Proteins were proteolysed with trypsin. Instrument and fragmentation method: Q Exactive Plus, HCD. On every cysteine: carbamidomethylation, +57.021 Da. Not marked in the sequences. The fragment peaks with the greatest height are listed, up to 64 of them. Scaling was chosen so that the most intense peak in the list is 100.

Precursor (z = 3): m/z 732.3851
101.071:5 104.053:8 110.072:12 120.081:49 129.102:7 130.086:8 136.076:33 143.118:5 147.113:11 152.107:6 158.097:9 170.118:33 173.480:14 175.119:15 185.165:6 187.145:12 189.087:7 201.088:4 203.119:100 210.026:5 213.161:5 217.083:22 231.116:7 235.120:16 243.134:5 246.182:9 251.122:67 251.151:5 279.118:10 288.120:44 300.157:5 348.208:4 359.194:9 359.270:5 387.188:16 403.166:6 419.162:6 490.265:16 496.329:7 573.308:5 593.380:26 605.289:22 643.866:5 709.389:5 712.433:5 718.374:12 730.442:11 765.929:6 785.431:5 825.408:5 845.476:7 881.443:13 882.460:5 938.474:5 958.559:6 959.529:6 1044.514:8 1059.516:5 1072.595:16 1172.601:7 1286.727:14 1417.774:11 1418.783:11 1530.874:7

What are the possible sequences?
FMSEAVIMK(+86.04)NLDHPHIVK (90%)

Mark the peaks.
147.11 y1 | 246.18 y2 | 359.27 y3 | 496.33 y4 | 593.38 y5 | 730.44 y6 | 845.48 y7 | 958.56 y8 | 1072.60 y9 | 1286.73 y10 | 643.87 y10++ | 1417.77 y11 | 709.39 y11++ | 1530.87 y12 | 765.93 y12++ | 279.12 b2 | 129.10 y1-H2O | 130.09 y1-NH3 | 251.12 a2 | 288.12 SEA internal | 300.16 EAV internal | 348.21 PHI internal | 387.19 SEAV internal | 419.16 MSEA internal | 573.31 IMK(+86.04)N internal | 104.05 immonium M | 110.07 immonium H | 120.08 immonium F | 1418.78 y11 iso1

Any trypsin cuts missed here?
None were missed.

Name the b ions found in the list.
b2.

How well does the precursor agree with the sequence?
The theoretical m/z is 732.3832, which gives an error of +2.6 ppm.

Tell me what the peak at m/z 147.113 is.
You are looking at y1 at m/z 147.113, which corresponds to the last residue (K), charge 1+.